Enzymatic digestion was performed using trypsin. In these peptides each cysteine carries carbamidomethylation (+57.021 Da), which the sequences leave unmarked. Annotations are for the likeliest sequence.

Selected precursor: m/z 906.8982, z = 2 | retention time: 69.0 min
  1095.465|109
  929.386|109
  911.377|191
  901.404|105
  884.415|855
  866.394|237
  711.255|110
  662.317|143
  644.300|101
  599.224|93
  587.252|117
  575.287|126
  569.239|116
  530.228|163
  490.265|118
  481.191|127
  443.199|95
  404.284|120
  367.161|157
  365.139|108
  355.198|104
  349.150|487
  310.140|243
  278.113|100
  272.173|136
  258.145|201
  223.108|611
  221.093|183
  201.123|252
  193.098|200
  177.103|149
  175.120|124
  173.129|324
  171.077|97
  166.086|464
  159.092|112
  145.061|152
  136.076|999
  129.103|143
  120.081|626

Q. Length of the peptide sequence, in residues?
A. Its length is 18 residues.

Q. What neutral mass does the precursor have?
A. 1811.782 Da [(m/z − 1.00728) × 2].

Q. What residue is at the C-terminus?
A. Phenylalanine [F].

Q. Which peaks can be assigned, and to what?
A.
120.081 imm(F)
136.076 imm(Y)
145.061 GS internal
166.086 y1
173.129 a2
193.098 GY-CO internal
201.123 b2
221.093 GY internal
223.108 y2
258.145 b3
278.113 GYG internal
310.140 y3
349.150 y4-H2O
355.198 PSLG internal
367.161 y4
530.228 y5
569.239 y6-H2O
575.287 PSLGYG internal
587.252 y6
884.415 y9
911.377 b9-H2O
929.386 b9
1095.465 b11-H2O

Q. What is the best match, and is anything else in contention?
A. {"SLGYGSCGFPSLGYGSGF": "99%"}

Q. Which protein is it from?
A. Keratin-associated protein 13-2 (KRTAP13-2, Q52LG2), residues 129 to 146.

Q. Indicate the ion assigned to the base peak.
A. The m/z 136.076 peak is imm(Y), meaning the immonium ion of tyrosine.

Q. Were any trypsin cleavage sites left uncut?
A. No, none.

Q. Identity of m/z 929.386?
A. The peak at m/z 929.386 is b9: the first 9 residues (SLGYGSCGF), charge 1+.